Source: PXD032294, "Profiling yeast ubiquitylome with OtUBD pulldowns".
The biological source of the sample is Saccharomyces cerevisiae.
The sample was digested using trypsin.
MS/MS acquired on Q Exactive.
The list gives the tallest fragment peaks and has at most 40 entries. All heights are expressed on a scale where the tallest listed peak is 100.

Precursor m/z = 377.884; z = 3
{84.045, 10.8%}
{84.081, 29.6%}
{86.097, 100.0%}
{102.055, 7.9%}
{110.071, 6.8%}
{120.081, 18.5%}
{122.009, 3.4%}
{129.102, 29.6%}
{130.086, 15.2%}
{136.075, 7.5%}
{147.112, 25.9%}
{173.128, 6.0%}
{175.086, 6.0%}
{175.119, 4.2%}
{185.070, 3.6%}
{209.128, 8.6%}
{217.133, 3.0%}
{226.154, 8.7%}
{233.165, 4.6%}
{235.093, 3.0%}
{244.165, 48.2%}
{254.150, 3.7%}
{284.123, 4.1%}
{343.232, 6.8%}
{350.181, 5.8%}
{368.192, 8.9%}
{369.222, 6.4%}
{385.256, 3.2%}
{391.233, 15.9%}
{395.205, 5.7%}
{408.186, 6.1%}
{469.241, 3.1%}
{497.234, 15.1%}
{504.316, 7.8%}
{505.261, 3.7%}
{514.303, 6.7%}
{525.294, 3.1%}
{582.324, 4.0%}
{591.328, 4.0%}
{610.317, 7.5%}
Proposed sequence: EGKAEILFPK
Assignment confidence: 90%
Lower-ranked matches: none in contention
Modified residues: none; Monoisotopic mass: 1130.6336 Da; Bond coverage: 4 of 9; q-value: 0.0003; Protein's organism: Saccharomyces cerevisiae; Neutral mass: 1130.630 Da; Order not shown by the fragments: E1-I6
Peak identities: 86.097 = imm L/I, 244.165 = y2, 84.081 = imm K-NH3, 129.102 = y1-H2O, 147.112 = y1, 120.081 = imm F, 391.233 = y3, 130.086 = y1-NH3, 497.234 = b5-H2O, 84.045 = imm E-H2O, 368.192 = b4-H2O, 226.154 = y2-H2O, 102.055 = a1, 504.316 = y4, 610.317 = b6-H2O